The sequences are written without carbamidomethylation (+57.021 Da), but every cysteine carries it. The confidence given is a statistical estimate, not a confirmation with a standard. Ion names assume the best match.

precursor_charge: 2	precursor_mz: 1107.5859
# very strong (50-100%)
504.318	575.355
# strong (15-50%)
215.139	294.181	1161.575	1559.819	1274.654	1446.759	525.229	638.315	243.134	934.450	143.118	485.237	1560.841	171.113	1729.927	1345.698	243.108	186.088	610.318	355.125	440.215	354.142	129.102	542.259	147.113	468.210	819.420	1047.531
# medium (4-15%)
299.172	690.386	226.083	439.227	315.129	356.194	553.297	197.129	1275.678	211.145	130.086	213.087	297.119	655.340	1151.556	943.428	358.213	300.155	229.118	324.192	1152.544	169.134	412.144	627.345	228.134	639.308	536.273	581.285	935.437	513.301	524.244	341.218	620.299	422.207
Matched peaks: 147.113 y1 +K; 294.181 y2 +F; 504.318 y4 +PI; 575.355 y5 +A; 690.386 y6 +D; 819.420 y7 +E; 934.450 y8 +D; 1047.531 y9 +I; 1161.575 y10 +N; 581.285 y10++; 1274.654 y11 +I; 1345.698 y12 +A; 1446.759 y13 +T; 1559.819 y14 +I; 1729.927 y16 +GI; 171.113 b2 +GI; 300.155 b3 +E; 485.237 b5 +NA; 542.259 b6 +G; 655.340 b7 +I; 129.102 y1-H2O; 130.086 y1-NH3; 468.210 b5-NH3; 524.244 b6-H2O; 525.229 b6-NH3; 638.315 b7-NH3; 143.118 a2; 627.345 a7; 186.088 internal NA; 197.129 internal IT-H2O; 211.145 internal PI; 215.139 internal IT; 228.134 internal IN; 229.118 internal ID; 243.108 internal NAG; 243.134 internal IE; 297.119 internal ENA-H2O; 299.172 internal AIN; 315.129 internal ENA; 341.218 internal INI; 356.194 internal NAGI; 358.213 internal PIF
Suggested sequence: GIENAGIITAINIDEDAPIFK (prob. 99%)
Modified residues: none | Intensity explained: 78% | Bond coverage: 17 of 20

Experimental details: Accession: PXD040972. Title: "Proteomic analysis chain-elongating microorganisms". A chain-elongating enrichment culture dominated by Clostridium kluyveri was grown in batch bioreactors with ethanol as the only substrate (or with added acetate or butyrate) to test whether the catabolic stoichiometry shifts, for example to direct ethanol-to-hexanoate conversion. Whole-cell shotgun proteomics compared biomass from the inoculum with samples taken at the start of later metabolic phases of the ethanol-only batch, each injected in technical replicate. Sample details: organism: Clostridium kluyveri-dominated enrichment culture; material: cell pellet; medium: mineral medium. Protein cleavage by trypsin. The measurements used Q Exactive as the mass spectrometer and HCD for fragmentation.